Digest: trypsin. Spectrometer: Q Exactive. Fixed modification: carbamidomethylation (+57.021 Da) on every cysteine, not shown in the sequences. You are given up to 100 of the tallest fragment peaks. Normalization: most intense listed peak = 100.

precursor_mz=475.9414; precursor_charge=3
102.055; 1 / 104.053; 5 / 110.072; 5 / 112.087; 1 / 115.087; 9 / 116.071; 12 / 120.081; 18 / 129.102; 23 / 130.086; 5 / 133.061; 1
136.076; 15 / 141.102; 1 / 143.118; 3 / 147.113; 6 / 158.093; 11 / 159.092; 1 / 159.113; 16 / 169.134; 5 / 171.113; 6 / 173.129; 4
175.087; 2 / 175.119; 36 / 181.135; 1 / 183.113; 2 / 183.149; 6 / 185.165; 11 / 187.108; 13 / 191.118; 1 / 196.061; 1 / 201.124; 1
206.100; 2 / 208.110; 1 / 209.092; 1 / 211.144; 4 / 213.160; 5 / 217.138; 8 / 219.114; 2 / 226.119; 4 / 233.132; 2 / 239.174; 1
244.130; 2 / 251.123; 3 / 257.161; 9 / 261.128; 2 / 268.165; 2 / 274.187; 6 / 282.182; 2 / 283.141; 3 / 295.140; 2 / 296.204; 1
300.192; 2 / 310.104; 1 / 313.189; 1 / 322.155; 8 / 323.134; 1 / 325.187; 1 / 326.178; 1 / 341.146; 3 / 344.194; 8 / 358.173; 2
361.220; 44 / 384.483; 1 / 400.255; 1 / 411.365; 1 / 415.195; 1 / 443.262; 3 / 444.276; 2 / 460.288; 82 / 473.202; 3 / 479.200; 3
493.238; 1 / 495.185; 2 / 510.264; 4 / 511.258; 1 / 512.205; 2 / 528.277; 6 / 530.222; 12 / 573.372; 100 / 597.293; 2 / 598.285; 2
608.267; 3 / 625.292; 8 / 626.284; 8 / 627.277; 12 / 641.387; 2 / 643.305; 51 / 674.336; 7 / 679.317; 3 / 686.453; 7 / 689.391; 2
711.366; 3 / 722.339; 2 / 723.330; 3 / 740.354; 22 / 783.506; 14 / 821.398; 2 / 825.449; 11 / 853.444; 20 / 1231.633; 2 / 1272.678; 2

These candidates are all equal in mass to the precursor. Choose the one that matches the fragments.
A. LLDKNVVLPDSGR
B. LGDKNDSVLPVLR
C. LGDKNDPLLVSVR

C. Matches among the b and y ions: 1 for A, 6 for B and 13 for C.

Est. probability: 0.99
Assignments: {"y1": 175.119, "y2": 274.187, "y3": 361.220, "y4": 460.288, "y5": 573.372, "y6": 686.453, "y7": 783.506, "b2": 171.113, "b5": 528.277, "b6": 643.305, "b6 2+": 322.155, "b7": 740.354, "b8": 853.444, "y1-NH3": 158.093, "y2-NH3": 257.161, "y3-NH3": 344.194, "y4-NH3": 443.262, "b5-H2O": 510.264, "b6-H2O": 625.292, "b6-NH3": 626.284, "b7-H2O": 722.339, "b7-NH3": 723.330, "a2": 143.118, "a8": 825.449, "int(VS-CO)": 159.113, "int(PL-CO)": 183.149, "int(LV-CO)": 185.165, "int(VS)": 187.108, "int(PL)": 211.144, "int(LV)": 213.160, "int(DK)": 244.130, "int(LVS-H2O)": 282.182, "int(LVS)": 300.192, "int(DKN)": 358.173, "int(GDKN)": 415.195, "int(DKND)": 473.202, "immonium R-NH3": 112.087}